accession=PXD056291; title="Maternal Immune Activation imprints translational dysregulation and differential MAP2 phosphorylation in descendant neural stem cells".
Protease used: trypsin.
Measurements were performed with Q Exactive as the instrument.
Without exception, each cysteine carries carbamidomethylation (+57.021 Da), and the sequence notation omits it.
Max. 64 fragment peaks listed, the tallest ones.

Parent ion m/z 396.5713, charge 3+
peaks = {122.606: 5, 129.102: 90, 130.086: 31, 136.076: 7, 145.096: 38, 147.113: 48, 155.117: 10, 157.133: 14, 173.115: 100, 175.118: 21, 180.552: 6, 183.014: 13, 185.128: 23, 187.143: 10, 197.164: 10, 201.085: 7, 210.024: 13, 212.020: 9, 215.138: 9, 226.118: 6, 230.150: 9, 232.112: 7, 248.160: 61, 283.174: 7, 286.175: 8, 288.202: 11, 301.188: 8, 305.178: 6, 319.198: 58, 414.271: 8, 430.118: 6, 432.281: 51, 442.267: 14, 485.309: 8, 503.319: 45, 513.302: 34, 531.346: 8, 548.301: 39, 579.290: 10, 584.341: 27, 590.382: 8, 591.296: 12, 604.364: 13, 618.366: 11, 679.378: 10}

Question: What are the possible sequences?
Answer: KLEAAATALATK
ID confidence: 99%
Other possibilities: -

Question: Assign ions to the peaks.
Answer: 129.102 -> y1-H2O | 248.160 -> y2 | 319.198 -> y3 | 432.281 -> y4 | 147.113 -> y1 | 503.319 -> y5 | 513.302 -> b5 | 130.086 -> y1-NH3 | 584.341 -> b6 | 185.128 -> int AL | 442.267 -> b4 | 157.133 -> int AL-CO | 604.364 -> y6 | 230.150 -> y2-H2O | 485.309 -> y5-H2O | 286.175 -> int TAL | 301.188 -> y3-H2O | 414.271 -> y4-H2O | 201.085 -> int EA

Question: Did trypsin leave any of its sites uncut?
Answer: missed=1; after K1.

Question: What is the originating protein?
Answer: Large ribosomal subunit protein uL4 (Rpl4, Q9D8E6), residues 353 to 364.

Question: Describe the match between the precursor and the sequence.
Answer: The m/z should be 396.5713 in theory, so the error is -0.1 ppm.